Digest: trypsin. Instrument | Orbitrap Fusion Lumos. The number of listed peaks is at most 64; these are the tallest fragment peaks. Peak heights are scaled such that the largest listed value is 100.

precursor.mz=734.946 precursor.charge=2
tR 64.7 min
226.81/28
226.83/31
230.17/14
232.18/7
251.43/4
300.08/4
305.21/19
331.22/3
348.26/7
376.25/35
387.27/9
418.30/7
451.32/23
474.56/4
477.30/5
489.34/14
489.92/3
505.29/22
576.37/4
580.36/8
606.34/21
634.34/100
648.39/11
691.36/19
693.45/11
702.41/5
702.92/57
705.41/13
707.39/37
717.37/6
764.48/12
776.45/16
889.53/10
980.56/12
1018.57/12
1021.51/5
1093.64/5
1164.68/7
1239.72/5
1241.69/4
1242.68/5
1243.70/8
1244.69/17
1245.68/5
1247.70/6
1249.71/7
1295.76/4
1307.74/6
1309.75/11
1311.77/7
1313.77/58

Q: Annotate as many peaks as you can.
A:
- y1, 451.32
- y2, 580.36
- y3, 693.45
- y4, 764.48
- y6, 980.56
- y7, 1093.64
- b1, 376.25
- b2, 489.34
- b3, 576.37
- b4, 705.41
- b5, 776.45
- b6, 889.53
- b7, 1018.57
- a1, 348.26
- cleaved tag, 305.21

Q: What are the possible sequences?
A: [TMTpro]-ALSEALEK[TMTpro] 0.99

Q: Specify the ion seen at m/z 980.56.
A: At m/z 980.56: y6, corresponding to the last 6 residues (SEALEK), charge 1+.

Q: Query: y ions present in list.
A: y1, y2, y3, y4, y6 and y7.

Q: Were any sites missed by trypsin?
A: Missed sites: 0.